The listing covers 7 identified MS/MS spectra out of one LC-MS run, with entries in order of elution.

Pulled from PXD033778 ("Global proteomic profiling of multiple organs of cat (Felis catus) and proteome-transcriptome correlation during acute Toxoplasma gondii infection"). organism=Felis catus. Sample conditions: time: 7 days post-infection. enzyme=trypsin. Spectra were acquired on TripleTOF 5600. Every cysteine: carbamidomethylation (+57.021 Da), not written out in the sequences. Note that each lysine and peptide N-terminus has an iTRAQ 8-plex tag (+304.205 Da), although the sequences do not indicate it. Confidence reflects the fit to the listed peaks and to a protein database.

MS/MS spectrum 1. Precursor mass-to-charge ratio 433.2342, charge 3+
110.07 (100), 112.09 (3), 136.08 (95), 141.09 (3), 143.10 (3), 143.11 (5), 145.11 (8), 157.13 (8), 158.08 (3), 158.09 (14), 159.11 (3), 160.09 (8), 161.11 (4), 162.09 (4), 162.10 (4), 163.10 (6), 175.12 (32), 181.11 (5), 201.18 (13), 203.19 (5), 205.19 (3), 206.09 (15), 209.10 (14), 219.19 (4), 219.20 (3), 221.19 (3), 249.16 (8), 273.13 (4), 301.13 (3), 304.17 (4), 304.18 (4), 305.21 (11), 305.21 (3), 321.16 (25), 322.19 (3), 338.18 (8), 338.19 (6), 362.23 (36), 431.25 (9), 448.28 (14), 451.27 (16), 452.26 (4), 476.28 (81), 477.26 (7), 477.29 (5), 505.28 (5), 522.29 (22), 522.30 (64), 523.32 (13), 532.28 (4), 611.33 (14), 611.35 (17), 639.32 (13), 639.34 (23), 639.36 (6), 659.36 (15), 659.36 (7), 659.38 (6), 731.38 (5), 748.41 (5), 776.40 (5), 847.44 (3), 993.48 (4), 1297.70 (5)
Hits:
1) GNYHALYR | 99%
Ions assigned:
110.07 100 imm H
112.09 3 imm R-NH3
136.08 95 imm Y
141.09 3 unassigned
143.10 3 unassigned
143.11 5 unassigned
145.11 8 unassigned
157.13 8 unassigned
158.08 3 unassigned
158.09 14 y1-NH3
159.11 3 unassigned
160.09 8 unassigned
161.11 4 unassigned
162.09 4 unassigned
162.10 4 unassigned
163.10 6 unassigned
175.12 32 y1
181.11 5 internal-HA-CO
201.18 13 unassigned
203.19 5 unassigned
205.19 3 unassigned
206.09 15 unassigned
209.10 14 internal-HA
219.19 4 unassigned
219.20 3 unassigned
221.19 3 unassigned
249.16 8 unassigned
273.13 4 internal-YH-CO
301.13 3 internal-YH
304.17 4 unassigned
304.18 4 unassigned
305.21 11 intact tag
305.21 3 unassigned
321.16 25 y2-NH3
322.19 3 internal-HAL
338.18 8 y2
338.19 6 unassigned
362.23 36 b1
431.25 9 unassigned
448.28 14 a2
451.27 16 y3
452.26 4 unassigned
476.28 81 b2
477.26 7 unassigned
477.29 5 unassigned
505.28 5 y4-NH3
522.29 22 unassigned
522.30 64 y4
523.32 13 unassigned
532.28 4 unassigned
611.33 14 unassigned
611.35 17 a3
639.32 13 unassigned
639.34 23 b3
639.36 6 unassigned
659.36 15 unassigned
659.36 7 y5
659.38 6 unassigned
731.38 5 unassigned
748.41 5 a4
776.40 5 b4
847.44 3 b5
993.48 4 unassigned
1297.70 5 precursor

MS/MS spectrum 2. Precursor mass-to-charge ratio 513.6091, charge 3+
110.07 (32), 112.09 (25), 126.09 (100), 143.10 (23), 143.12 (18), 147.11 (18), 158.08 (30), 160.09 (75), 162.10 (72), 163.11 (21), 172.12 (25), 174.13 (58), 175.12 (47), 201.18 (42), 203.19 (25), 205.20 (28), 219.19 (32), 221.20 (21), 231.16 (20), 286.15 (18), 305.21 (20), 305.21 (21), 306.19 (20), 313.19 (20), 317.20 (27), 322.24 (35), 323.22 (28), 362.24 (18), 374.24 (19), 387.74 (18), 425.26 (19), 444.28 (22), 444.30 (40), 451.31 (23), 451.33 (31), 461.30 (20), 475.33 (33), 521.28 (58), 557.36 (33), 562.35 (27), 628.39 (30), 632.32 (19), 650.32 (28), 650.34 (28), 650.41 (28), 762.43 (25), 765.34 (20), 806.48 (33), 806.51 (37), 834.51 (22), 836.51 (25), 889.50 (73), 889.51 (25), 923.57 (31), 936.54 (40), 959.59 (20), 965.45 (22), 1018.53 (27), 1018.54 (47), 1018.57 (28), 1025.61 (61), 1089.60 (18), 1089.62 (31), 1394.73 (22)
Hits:
1) RLAEDEAFQR | 99%
Ions assigned:
110.07 32 unassigned
112.09 25 imm R-NH3
126.09 100 unassigned
143.10 23 unassigned
143.12 18 unassigned
147.11 18 unassigned
158.08 30 unassigned
160.09 75 unassigned
162.10 72 unassigned
163.11 21 unassigned
172.12 25 unassigned
174.13 58 unassigned
175.12 47 y1
201.18 42 unassigned
203.19 25 unassigned
205.20 28 unassigned
219.19 32 unassigned
221.20 21 unassigned
231.16 20 b1 2+
286.15 18 y2-NH3
305.21 20 unassigned
305.21 21 intact tag
306.19 20 unassigned
313.19 20 unassigned
317.20 27 unassigned
322.24 35 unassigned
323.22 28 b3 2+
362.24 18 unassigned
374.24 19 unassigned
387.74 18 b4 2+
425.26 19 unassigned
444.28 22 unassigned
444.30 40 unassigned
451.31 23 unassigned
451.33 31 unassigned
461.30 20 unassigned
475.33 33 unassigned
521.28 58 y4
557.36 33 b2-NH3
562.35 27 unassigned
628.39 30 unassigned
632.32 19 y5-H2O
650.32 28 y5
650.34 28 unassigned
650.41 28 unassigned
762.43 25 unassigned
765.34 20 y6
806.48 33 unassigned
806.51 37 unassigned
834.51 22 unassigned
836.51 25 unassigned
889.50 73 b5
889.51 25 unassigned
923.57 31 unassigned
936.54 40 unassigned
959.59 20 unassigned
965.45 22 y8
1018.53 27 unassigned
1018.54 47 b6
1018.57 28 unassigned
1025.61 61 unassigned
1089.60 18 b7
1089.62 31 unassigned
1394.73 22 unassigned

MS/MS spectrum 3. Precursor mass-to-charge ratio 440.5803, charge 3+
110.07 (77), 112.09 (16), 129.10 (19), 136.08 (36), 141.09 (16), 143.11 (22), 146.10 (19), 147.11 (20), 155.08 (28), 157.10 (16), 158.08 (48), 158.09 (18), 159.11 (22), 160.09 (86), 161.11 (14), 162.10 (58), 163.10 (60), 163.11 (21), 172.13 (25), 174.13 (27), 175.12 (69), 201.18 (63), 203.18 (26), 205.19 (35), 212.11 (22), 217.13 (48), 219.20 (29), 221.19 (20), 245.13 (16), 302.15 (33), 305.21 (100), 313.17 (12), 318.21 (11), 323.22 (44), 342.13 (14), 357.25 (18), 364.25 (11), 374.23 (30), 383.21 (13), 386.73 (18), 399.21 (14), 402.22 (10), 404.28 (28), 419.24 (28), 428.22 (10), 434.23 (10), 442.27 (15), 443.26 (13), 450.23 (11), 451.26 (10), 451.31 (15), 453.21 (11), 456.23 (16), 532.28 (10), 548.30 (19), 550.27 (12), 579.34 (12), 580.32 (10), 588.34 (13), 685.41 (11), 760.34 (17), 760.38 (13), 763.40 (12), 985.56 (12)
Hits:
1) VRPDEIMR | 90%
Ions assigned:
110.07 77 unassigned
112.09 16 imm R-NH3
129.10 19 unassigned
136.08 36 unassigned
141.09 16 unassigned
143.11 22 unassigned
146.10 19 unassigned
147.11 20 unassigned
155.08 28 unassigned
157.10 16 unassigned
158.08 48 unassigned
158.09 18 y1-NH3
159.11 22 unassigned
160.09 86 unassigned
161.11 14 unassigned
162.10 58 unassigned
163.10 60 unassigned
163.11 21 unassigned
172.13 25 unassigned
174.13 27 unassigned
175.12 69 y1
201.18 63 unassigned
203.18 26 unassigned
205.19 35 unassigned
212.11 22 unassigned
217.13 48 unassigned
219.20 29 unassigned
221.19 20 unassigned
245.13 16 unassigned
302.15 33 unassigned
305.21 100 unassigned
313.17 12 unassigned
318.21 11 unassigned
323.22 44 unassigned
342.13 14 unassigned
357.25 18 unassigned
364.25 11 unassigned
374.23 30 unassigned
383.21 13 unassigned
386.73 18 b4 2+
399.21 14 unassigned
402.22 10 y3-NH3
404.28 28 b1
419.24 28 y3
428.22 10 unassigned
434.23 10 unassigned
442.27 15 unassigned
443.26 13 unassigned
450.23 11 y7-NH3 2+
451.26 10 b5 2+
451.31 15 unassigned
453.21 11 unassigned
456.23 16 unassigned
532.28 10 unassigned
548.30 19 y4
550.27 12 unassigned
579.34 12 unassigned
580.32 10 unassigned
588.34 13 unassigned
685.41 11 unassigned
760.34 17 unassigned
760.38 13 y6
763.40 12 unassigned
985.56 12 unassigned

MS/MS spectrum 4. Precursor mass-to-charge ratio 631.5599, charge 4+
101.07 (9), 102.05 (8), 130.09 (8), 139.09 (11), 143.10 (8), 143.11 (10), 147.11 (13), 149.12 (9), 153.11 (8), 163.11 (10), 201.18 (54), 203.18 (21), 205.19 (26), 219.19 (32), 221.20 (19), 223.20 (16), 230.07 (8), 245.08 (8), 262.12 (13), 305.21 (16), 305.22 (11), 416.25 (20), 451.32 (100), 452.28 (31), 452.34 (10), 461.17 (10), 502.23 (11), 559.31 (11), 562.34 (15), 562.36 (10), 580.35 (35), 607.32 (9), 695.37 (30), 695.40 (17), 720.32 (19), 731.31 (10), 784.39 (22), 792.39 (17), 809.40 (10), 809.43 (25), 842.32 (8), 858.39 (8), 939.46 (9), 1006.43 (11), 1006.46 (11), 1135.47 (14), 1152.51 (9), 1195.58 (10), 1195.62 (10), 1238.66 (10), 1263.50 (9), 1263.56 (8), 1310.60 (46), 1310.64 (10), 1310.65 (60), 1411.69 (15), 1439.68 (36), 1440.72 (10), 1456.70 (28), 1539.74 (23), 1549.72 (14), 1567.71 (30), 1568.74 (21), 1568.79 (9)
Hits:
1) FQNDRTEDEQFNDEK | 99%
Ions assigned:
101.07 9 imm Q
102.05 8 imm E
130.09 8 unassigned
139.09 11 unassigned
143.10 8 unassigned
143.11 10 unassigned
147.11 13 unassigned
149.12 9 unassigned
153.11 8 unassigned
163.11 10 unassigned
201.18 54 unassigned
203.18 21 unassigned
205.19 26 unassigned
219.19 32 unassigned
221.20 19 unassigned
223.20 16 unassigned
230.07 8 unassigned
245.08 8 unassigned
262.12 13 unassigned
305.21 16 unassigned
305.22 11 unassigned
416.25 20 unassigned
451.32 100 y1
452.28 31 b1
452.34 10 unassigned
461.17 10 unassigned
502.23 11 unassigned
559.31 11 unassigned
562.34 15 b2-H2O
562.36 10 unassigned
580.35 35 b2
607.32 9 unassigned
695.37 30 unassigned
695.40 17 unassigned
720.32 19 y9-H2O 2+
731.31 10 unassigned
784.39 22 unassigned
792.39 17 b4-NH3
809.40 10 b4
809.43 25 y4
842.32 8 unassigned
858.39 8 unassigned
939.46 9 y5-NH3
1006.43 11 unassigned
1006.46 11 unassigned
1135.47 14 unassigned
1152.51 9 unassigned
1195.58 10 y7-H2O
1195.62 10 b7
1238.66 10 unassigned
1263.50 9 unassigned
1263.56 8 unassigned
1310.60 46 y8-H2O
1310.64 10 b8
1310.65 60 unassigned
1411.69 15 unassigned
1439.68 36 b9
1440.72 10 unassigned
1456.70 28 unassigned
1539.74 23 a10
1549.72 14 b10-H2O
1567.71 30 b10
1568.74 21 unassigned
1568.79 9 unassigned

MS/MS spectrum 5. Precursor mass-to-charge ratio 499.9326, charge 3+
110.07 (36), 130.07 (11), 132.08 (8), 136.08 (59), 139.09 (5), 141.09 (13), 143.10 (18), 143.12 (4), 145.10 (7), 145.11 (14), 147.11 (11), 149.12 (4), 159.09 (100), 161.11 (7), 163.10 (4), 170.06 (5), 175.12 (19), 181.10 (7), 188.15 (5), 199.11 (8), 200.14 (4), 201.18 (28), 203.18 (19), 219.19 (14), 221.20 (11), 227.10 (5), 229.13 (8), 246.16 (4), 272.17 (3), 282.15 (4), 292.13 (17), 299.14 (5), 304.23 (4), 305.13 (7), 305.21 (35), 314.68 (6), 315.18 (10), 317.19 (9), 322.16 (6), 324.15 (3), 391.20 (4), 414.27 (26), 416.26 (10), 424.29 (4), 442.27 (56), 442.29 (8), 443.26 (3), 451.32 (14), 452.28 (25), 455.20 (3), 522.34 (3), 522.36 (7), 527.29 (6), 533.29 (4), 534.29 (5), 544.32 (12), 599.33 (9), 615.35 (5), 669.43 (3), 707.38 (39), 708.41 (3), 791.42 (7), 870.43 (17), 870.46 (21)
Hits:
1) HWYYQVAAR | 99%
Ions assigned:
110.07 36 imm H
130.07 11 unassigned
132.08 8 unassigned
136.08 59 imm Y
139.09 5 unassigned
141.09 13 unassigned
143.10 18 unassigned
143.12 4 unassigned
145.10 7 unassigned
145.11 14 unassigned
147.11 11 unassigned
149.12 4 unassigned
159.09 100 imm W
161.11 7 unassigned
163.10 4 unassigned
170.06 5 unassigned
175.12 19 y1
181.10 7 unassigned
188.15 5 unassigned
199.11 8 unassigned
200.14 4 unassigned
201.18 28 unassigned
203.18 19 unassigned
219.19 14 unassigned
221.20 11 unassigned
227.10 5 unassigned
229.13 8 y2-NH3
246.16 4 y2
272.17 3 unassigned
282.15 4 unassigned
292.13 17 internal-YQ
299.14 5 unassigned
304.23 4 unassigned
305.13 7 unassigned
305.21 35 intact tag
314.68 6 b2 2+
315.18 10 unassigned
317.19 9 y3
322.16 6 unassigned
324.15 3 unassigned
391.20 4 internal-YQV
414.27 26 a1
416.26 10 y4
424.29 4 unassigned
442.27 56 b1
442.29 8 unassigned
443.26 3 unassigned
451.32 14 unassigned
452.28 25 unassigned
455.20 3 internal-YYQ
522.34 3 unassigned
522.36 7 unassigned
527.29 6 y5-NH3
533.29 4 unassigned
534.29 5 unassigned
544.32 12 y5
599.33 9 unassigned
615.35 5 unassigned
669.43 3 unassigned
707.38 39 y6
708.41 3 unassigned
791.42 7 b3
870.43 17 unassigned
870.46 21 y7

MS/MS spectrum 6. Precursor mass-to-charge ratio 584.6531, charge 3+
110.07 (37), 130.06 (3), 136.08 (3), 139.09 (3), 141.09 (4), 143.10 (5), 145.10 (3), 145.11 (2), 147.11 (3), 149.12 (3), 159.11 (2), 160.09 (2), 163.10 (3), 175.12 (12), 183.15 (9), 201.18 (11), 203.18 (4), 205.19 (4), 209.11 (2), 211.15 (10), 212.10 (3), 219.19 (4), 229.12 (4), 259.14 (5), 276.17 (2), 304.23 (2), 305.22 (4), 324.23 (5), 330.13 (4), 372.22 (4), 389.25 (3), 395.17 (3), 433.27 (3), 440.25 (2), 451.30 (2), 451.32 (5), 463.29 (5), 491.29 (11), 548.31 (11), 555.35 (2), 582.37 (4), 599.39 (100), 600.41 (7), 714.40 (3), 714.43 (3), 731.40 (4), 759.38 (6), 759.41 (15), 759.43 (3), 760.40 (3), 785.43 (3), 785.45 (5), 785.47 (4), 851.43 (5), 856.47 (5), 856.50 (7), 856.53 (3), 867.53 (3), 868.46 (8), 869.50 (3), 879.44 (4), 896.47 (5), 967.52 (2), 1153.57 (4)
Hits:
1) WGPNHAADPIITR | 99%
Ions assigned:
110.07 37 imm H
130.06 3 unassigned
136.08 3 unassigned
139.09 3 unassigned
141.09 4 unassigned
143.10 5 unassigned
145.10 3 unassigned
145.11 2 unassigned
147.11 3 unassigned
149.12 3 unassigned
159.11 2 unassigned
160.09 2 unassigned
163.10 3 unassigned
175.12 12 y1
183.15 9 internal-PI-CO
201.18 11 unassigned
203.18 4 unassigned
205.19 4 unassigned
209.11 2 internal-HA
211.15 10 internal-PI
212.10 3 internal-PN
219.19 4 unassigned
229.12 4 unassigned
259.14 5 y2-NH3
276.17 2 y2
304.23 2 unassigned
305.22 4 intact tag
324.23 5 internal-PII
330.13 4 unassigned
372.22 4 y3-NH3
389.25 3 y3
395.17 3 internal-HAAD
433.27 3 unassigned
440.25 2 unassigned
451.30 2 unassigned
451.32 5 unassigned
463.29 5 a1
491.29 11 b1
548.31 11 b2
555.35 2 unassigned
582.37 4 unassigned
599.39 100 y5
600.41 7 unassigned
714.40 3 y6
714.43 3 unassigned
731.40 4 unassigned
759.38 6 unassigned
759.41 15 b4
759.43 3 unassigned
760.40 3 unassigned
785.43 3 unassigned
785.45 5 y7
785.47 4 unassigned
851.43 5 unassigned
856.47 5 unassigned
856.50 7 y8
856.53 3 unassigned
867.53 3 unassigned
868.46 8 unassigned
869.50 3 unassigned
879.44 4 b5-NH3
896.47 5 b5
967.52 2 b6
1153.57 4 b8

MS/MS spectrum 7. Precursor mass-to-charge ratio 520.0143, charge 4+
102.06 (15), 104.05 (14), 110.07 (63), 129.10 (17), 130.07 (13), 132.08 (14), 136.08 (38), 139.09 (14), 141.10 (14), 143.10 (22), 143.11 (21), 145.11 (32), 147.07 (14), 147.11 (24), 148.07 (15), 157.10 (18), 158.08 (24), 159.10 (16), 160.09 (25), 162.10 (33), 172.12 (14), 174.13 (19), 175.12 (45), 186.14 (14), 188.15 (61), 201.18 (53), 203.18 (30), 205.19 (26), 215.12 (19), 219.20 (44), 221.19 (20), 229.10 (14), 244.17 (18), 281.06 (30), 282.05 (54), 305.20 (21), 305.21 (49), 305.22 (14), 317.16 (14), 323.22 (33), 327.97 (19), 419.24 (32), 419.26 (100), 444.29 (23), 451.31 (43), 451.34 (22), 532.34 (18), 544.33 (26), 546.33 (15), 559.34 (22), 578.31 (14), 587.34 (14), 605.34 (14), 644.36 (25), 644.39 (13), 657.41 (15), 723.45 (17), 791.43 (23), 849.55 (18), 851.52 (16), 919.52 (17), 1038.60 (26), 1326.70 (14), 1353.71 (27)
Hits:
1) NFGEDMDDERLK | 90%
Ions assigned:
102.06 15 imm E
104.05 14 imm M
110.07 63 unassigned
129.10 17 unassigned
130.07 13 unassigned
132.08 14 unassigned
136.08 38 unassigned
139.09 14 unassigned
141.10 14 unassigned
143.10 22 unassigned
143.11 21 unassigned
145.11 32 unassigned
147.07 14 unassigned
147.11 24 unassigned
148.07 15 unassigned
157.10 18 unassigned
158.08 24 unassigned
159.10 16 unassigned
160.09 25 unassigned
162.10 33 unassigned
172.12 14 unassigned
174.13 19 unassigned
175.12 45 unassigned
186.14 14 unassigned
188.15 61 unassigned
201.18 53 unassigned
203.18 30 unassigned
205.19 26 unassigned
215.12 19 unassigned
219.20 44 unassigned
221.19 20 unassigned
229.10 14 unassigned
244.17 18 unassigned
281.06 30 unassigned
282.05 54 unassigned
305.20 21 unassigned
305.21 49 intact tag
305.22 14 unassigned
317.16 14 unassigned
323.22 33 unassigned
327.97 19 unassigned
419.24 32 unassigned
419.26 100 b1
444.29 23 unassigned
451.31 43 y1
451.34 22 unassigned
532.34 18 unassigned
544.33 26 unassigned
546.33 15 unassigned
559.34 22 unassigned
578.31 14 unassigned
587.34 14 unassigned
605.34 14 b3-H2O
644.36 25 unassigned
644.39 13 unassigned
657.41 15 unassigned
723.45 17 unassigned
791.43 23 unassigned
849.55 18 y4
851.52 16 unassigned
919.52 17 unassigned
1038.60 26 unassigned
1326.70 14 unassigned
1353.71 27 unassigned